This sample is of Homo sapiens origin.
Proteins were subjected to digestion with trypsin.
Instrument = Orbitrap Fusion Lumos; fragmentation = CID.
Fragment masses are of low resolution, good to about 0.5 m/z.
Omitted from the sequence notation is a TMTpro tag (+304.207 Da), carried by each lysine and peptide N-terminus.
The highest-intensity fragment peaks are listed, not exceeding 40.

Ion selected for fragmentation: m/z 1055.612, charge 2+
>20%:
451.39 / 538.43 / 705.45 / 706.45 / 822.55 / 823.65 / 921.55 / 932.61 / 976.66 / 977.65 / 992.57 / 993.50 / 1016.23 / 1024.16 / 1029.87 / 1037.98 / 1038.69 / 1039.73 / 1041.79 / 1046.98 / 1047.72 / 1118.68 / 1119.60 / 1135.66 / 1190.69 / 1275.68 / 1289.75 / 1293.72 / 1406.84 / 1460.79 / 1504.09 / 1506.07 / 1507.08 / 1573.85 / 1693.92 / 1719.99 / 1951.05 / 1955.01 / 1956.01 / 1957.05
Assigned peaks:
451.39: y1
538.43: y2
705.45: b4
822.55: y5
921.55: y6
932.61: b6
992.57: y7
1046.98: precursor-H2O++
1118.68: b7
Match: LTADINWAVNGISK, 99%
PTMs: only the fixed ones; Molecular formula: C83[13C]14H158N20[15N]4O27; Share of listed intensity explained: 23%; Backbone bonds with an ion: 7 of 13; Taxon: Homo sapiens; Precursor neutral mass: 2109.209 Da; Order taken from the database: L1-D4, I5-N6, N10-I12